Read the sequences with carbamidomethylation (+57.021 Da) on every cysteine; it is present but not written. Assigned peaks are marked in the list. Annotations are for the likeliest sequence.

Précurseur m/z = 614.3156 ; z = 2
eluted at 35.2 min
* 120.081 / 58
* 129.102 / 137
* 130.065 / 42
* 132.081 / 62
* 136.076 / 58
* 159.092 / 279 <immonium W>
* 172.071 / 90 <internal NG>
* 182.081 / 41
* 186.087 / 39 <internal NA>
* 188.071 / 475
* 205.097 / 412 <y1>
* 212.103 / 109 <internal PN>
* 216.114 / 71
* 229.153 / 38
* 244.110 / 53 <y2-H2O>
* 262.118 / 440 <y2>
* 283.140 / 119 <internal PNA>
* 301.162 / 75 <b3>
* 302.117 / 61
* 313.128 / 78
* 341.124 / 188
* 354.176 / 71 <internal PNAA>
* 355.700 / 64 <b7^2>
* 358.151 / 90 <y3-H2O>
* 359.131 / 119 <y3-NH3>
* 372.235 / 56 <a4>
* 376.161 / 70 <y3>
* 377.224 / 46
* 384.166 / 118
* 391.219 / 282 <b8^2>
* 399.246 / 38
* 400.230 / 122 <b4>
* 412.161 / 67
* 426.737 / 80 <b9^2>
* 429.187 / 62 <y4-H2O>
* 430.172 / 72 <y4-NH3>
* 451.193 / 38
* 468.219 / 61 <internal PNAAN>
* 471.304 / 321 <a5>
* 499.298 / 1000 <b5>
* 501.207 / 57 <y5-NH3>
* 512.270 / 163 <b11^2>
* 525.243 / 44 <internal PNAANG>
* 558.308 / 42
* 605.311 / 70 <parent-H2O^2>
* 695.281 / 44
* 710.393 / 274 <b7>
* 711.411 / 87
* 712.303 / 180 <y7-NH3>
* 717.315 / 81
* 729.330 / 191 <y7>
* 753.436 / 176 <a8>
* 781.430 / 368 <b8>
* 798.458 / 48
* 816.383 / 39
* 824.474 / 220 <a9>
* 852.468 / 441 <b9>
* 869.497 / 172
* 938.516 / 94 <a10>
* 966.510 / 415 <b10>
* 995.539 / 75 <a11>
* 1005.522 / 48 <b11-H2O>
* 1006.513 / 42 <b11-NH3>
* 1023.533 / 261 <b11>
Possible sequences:
#1 GSRVVPNAANGW: firm, 99%
Modified residues: none
Elemental formula: C53H82N18O16
Mass error: +0.8 ppm
Matched intensity: 77%
Backbone bonds with an ion: 8 of 11
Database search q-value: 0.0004
Source protein: DAZ-associated protein 1 (DAZAP1, Q96EP5)
Protein positions: 207-218
Neutral mass: 1226.617 Da

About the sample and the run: Biological source: Homo sapiens. Experimental condition: strain: HEK 293T; extract: chymotrypsin digest. Enzymatic digestion was performed using chymotrypsin. Fragmentation: HCD; instrument: Q Exactive.